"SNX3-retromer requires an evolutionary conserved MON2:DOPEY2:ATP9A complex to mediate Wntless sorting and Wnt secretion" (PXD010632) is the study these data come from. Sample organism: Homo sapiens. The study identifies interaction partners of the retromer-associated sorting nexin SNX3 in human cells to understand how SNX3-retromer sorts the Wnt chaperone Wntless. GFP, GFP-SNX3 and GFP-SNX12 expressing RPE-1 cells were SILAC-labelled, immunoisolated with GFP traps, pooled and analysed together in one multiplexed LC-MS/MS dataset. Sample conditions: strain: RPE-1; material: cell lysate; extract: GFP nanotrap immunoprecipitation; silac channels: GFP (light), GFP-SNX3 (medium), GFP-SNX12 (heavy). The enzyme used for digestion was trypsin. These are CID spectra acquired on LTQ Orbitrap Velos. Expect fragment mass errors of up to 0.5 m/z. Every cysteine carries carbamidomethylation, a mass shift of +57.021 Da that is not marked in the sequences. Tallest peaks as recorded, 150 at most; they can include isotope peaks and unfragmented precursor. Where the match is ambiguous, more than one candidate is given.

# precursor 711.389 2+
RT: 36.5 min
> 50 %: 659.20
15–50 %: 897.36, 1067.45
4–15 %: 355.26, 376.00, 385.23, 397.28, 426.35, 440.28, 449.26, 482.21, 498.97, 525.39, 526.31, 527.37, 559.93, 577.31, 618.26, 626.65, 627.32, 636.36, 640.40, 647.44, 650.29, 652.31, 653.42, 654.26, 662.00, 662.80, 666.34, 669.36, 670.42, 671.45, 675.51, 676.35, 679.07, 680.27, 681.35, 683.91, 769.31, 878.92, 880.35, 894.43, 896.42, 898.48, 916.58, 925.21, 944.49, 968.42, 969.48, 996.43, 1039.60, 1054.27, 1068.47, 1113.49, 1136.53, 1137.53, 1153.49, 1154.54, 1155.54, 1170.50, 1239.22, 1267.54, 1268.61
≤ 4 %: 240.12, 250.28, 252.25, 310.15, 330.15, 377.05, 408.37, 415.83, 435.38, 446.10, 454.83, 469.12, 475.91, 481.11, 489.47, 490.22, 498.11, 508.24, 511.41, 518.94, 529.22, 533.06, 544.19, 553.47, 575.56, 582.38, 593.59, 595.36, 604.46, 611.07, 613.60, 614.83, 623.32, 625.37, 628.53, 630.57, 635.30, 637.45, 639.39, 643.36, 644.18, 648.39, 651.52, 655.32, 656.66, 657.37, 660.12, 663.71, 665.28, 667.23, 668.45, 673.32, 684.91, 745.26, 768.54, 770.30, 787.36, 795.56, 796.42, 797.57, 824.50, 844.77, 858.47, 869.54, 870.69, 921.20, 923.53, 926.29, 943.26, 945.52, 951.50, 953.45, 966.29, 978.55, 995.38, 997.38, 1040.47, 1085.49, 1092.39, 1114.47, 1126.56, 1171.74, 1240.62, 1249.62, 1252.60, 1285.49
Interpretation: TR[Label:13C(6)15N(4)]EETAAQVASLK[Label:13C(6)15N(2)]
How sure: 0.99
Modifications: a heavy SILAC label on R2 and a heavy SILAC label on K13
Monoisotopic mass: 1420.7641 Da
Taxon: Homo sapiens
Measured neutral mass: 1420.763 Da
Peak assignments: 897.36 -> b8, 1067.45 -> b10, 996.43 -> b9, 898.48 -> b8 isotope, 680.27 -> b6-H2O, 1154.54 -> y11 or b11, 1267.54 -> b12, 1137.53 -> y11-NH3 or b11-NH3, 896.42 -> y9, 1136.53 -> b11-H2O or y11-H2O, 355.26 -> y3, 769.31 -> b7, 653.42 -> y6, 1068.47 -> b10 isotope, 636.36 -> y6-NH3, 1268.61 -> b12 isotope, 880.35 -> b8-NH3, 627.32 -> b5, 681.35 -> b6-H2O isotope, 997.38 -> b9 isotope, 770.30 -> b7 isotope, 635.30 -> y6-H2O, 1249.62 -> b12-H2O, 240.12 -> a2, 637.45 -> y6-NH3 isotope